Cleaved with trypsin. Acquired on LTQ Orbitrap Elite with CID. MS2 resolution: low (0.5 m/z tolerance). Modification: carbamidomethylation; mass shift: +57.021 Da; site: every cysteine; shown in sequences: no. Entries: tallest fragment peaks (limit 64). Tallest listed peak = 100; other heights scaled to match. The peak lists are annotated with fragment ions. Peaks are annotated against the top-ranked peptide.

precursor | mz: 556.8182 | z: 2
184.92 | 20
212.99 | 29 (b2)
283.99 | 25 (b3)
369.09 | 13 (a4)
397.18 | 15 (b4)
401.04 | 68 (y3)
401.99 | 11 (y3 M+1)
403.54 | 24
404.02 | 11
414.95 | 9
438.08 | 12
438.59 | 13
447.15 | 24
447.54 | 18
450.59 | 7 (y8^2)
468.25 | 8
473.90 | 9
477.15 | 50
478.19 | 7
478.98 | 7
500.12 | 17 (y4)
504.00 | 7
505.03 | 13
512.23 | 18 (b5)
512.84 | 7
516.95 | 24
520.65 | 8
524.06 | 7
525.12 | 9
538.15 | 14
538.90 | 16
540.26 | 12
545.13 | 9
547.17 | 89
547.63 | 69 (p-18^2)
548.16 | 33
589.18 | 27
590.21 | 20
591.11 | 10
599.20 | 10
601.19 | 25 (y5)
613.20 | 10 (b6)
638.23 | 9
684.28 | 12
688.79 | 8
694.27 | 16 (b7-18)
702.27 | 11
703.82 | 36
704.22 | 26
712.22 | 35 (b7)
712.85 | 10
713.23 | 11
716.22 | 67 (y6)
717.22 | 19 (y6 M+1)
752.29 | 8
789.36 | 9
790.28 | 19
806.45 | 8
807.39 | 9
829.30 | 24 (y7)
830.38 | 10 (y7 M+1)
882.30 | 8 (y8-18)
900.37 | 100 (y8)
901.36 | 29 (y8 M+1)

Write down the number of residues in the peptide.
Number of residues: 10.

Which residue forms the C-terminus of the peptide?
R, that is, arginine.

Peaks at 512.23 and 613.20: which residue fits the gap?
Here the gap is 100.97, a match for threonine (T) with its residue mass of 101.05.

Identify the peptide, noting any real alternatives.
VIAIDTVPER - 0.99

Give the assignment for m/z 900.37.
That peak, m/z 900.37, is y8: the last 8 residues (AIDTVPER), charge 1+.

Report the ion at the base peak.
The peak at m/z 900.37 is y8: the last 8 residues (AIDTVPER), charge 1+.